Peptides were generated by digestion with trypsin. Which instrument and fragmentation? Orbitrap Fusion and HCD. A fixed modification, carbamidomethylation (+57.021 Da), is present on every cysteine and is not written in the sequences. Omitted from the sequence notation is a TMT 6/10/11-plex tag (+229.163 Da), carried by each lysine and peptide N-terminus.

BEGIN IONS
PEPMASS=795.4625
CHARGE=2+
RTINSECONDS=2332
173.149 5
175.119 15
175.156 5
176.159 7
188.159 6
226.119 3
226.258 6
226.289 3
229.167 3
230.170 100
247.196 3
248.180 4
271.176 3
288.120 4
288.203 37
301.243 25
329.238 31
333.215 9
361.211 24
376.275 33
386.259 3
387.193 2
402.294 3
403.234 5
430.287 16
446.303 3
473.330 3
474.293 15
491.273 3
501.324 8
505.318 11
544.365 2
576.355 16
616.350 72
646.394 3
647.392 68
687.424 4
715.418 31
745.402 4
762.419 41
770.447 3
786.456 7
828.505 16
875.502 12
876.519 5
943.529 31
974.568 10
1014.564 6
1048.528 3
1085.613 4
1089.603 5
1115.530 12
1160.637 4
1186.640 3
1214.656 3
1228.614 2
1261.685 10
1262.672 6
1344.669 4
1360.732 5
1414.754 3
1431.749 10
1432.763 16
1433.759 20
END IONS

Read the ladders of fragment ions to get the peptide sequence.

The neutral mass of the precursor (m/z 795.4625, 2+) is 1588.910 Da.

y fragments, read from the C-terminus, starting with one water and one proton (19.018):
y1 376.275: +357.257 = K(+229.16)
y2 505.318: +129.043 = E
y3 576.355: +71.037 = A
y4 647.392: +71.037 = A
y5 762.419: +115.027 = possibly D
y6 875.502: +113.083 = L/I
y7 974.568: +99.066 = V
y8 1089.603: +115.035 = D
y9 1160.637: +71.034 = A
y10 1261.685: +101.048 = T
Delta (MH+ - last y): 328.23 = V with the terminal +229.16

b series (read from the N-terminus; start 1.007, a proton):
b1 329.238: +328.231 = V with the terminal +229.16
b2 430.287: +101.049 = T
b3 501.324: +71.037 = A
b4 616.350: +115.026 = D
b5 715.418: +99.068 = V
b6 828.505: +113.087 = L/I
b7 943.529: +115.024 = possibly D
b8 1014.564: +71.035 = A
b9 1085.613: +71.049 = A
b10 1214.656: +129.043 = E
MH+ - H2O - last b ion: 357.25 = K(+229.16)

Result: VTADVL[115.024]AAEK, incomplete where a mass is shown. Leu and Ile weigh the same, so both are written L.

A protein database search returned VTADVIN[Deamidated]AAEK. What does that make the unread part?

N[Deamidated] weighs 115.027, for the gap of 115.024.
The whole peptide comes to 1588.908 Da, against 1588.910 measured.

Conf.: firm, 99%
Ions assigned: 230.170 -> intact tag, 288.120 -> int(TAD), 301.243 -> a1, 329.238 -> b1, 376.275 -> y1, 402.294 -> a2, 430.287 -> b2, 473.330 -> a3, 501.324 -> b3, 505.318 -> y2, 576.355 -> y3, 616.350 -> b4, 647.392 -> y4, 687.424 -> a5, 715.418 -> b5, 762.419 -> y5, 786.456 -> p-H2O++, 828.505 -> b6, 875.502 -> y6, 943.529 -> b7, 974.568 -> y7, 1014.564 -> b8, 1085.613 -> b9, 1089.603 -> y8, 1160.637 -> y9, 1214.656 -> b10, 1261.685 -> y10